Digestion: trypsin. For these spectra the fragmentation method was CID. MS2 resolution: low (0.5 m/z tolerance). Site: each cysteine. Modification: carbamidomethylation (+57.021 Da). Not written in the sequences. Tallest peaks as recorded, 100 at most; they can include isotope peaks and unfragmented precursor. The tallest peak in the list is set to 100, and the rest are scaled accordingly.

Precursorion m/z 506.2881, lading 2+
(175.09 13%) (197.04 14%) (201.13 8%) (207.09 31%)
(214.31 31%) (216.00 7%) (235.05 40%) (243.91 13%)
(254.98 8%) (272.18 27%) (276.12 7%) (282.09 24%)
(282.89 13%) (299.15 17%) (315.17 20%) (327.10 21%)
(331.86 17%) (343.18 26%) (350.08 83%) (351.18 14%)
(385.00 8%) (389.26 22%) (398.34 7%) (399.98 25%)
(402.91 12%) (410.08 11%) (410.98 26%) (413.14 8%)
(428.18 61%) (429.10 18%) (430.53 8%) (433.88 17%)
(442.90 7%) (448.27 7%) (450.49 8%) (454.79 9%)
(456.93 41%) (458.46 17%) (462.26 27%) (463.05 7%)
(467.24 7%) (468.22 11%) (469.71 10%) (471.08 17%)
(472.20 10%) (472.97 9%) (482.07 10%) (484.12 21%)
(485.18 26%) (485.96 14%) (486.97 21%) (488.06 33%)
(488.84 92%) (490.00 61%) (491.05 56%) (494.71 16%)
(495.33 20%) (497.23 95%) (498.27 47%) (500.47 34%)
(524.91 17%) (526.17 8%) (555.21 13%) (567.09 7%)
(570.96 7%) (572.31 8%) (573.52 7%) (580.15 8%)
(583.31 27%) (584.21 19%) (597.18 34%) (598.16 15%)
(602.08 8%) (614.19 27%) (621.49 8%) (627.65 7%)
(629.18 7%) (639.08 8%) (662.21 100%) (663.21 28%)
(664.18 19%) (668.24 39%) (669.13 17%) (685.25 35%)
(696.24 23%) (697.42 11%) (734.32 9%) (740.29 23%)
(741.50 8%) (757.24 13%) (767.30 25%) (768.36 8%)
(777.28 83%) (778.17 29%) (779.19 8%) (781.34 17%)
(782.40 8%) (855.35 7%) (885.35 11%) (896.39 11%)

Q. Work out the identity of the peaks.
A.
ion	m/z
y1	175.09
b2	201.13
y2 or b3	272.18
a4	315.17
b4	343.18
y3	428.18
y3 isotope	429.10
b6-H2O	467.24
b6	485.18
p-H2O++	497.23
b8 or y7	740.29

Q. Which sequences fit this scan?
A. AEAAAAVRPR, probability 0.90; or SGVALVAHEK selected as M+1, probability 0.05
The evidence is split between these peptides.

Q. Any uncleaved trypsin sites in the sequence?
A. No missed sites.

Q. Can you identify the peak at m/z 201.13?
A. mz=201.13; ion=b2; description=the first 2 residues (AE), charge 1+